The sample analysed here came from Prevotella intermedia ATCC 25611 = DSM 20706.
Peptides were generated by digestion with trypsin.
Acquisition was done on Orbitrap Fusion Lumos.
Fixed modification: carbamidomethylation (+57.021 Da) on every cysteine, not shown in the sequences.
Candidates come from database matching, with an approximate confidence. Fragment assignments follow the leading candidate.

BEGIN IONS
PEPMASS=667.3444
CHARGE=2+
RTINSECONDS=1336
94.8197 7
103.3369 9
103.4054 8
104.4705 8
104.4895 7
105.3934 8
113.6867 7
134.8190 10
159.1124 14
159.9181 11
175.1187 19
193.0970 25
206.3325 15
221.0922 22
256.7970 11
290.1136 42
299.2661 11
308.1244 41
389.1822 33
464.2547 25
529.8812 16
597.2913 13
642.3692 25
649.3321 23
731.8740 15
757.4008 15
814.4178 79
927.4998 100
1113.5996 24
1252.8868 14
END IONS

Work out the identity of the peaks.
y1: 175.1187
a2: 193.0970
b2: 221.0922
b3-H2O: 290.1136
b3: 308.1244
b4-H2O: 389.1822
y8^2+: 464.2547
y5: 642.3692
y6: 757.4008
y7: 814.4178
y8: 927.4998
y10: 1113.5996

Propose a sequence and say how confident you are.
GYSVLGDTHTKR
Match confidence: 99%

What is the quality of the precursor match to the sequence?
The calculated value is m/z 667.3466, and the resulting error is -3.3 ppm.

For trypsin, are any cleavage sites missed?
Total missed: 1 (after K11).